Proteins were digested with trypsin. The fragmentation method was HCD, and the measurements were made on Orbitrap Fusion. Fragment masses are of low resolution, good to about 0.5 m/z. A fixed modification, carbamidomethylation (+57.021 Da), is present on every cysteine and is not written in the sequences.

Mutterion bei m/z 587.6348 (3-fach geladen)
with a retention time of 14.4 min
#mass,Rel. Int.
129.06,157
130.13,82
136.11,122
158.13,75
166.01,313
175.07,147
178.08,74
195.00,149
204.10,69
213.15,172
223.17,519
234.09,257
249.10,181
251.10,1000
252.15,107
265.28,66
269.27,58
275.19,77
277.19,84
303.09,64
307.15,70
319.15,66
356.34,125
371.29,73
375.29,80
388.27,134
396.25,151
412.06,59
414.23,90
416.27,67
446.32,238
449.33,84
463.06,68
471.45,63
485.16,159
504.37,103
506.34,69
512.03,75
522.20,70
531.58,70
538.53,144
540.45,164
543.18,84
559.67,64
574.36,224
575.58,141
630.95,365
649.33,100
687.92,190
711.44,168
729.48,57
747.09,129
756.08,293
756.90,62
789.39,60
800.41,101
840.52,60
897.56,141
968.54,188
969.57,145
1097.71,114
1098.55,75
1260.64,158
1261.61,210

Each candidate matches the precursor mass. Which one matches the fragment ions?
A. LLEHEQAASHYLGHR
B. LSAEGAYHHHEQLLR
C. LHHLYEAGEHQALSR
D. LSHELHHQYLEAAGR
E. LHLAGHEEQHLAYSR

Candidate C. A count of matched b and y ions gives 5 for A, 2 for B, 19 for C, 5 for D and 5 for E.

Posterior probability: 0.99
Peak annotations: imm. Y 136.11, y1-17 158.13, y1 175.07, a2 223.17, b2 or b4^2 251.10, y6^2 356.34, y3 375.29, b3 388.27, y4 446.32, y8^2 449.33, y9^2 485.16, y13^3 504.37, y10-18^2 540.45, y5 574.36, y11^2 630.95, b11-18^2 649.33, y6 711.44, y13-18^2 747.09, y13^2 756.08, y7 840.52, y8 897.56, y9 968.54, y9 isotope 969.57, y10 1097.71, y10 isotope 1098.55, y11 1260.64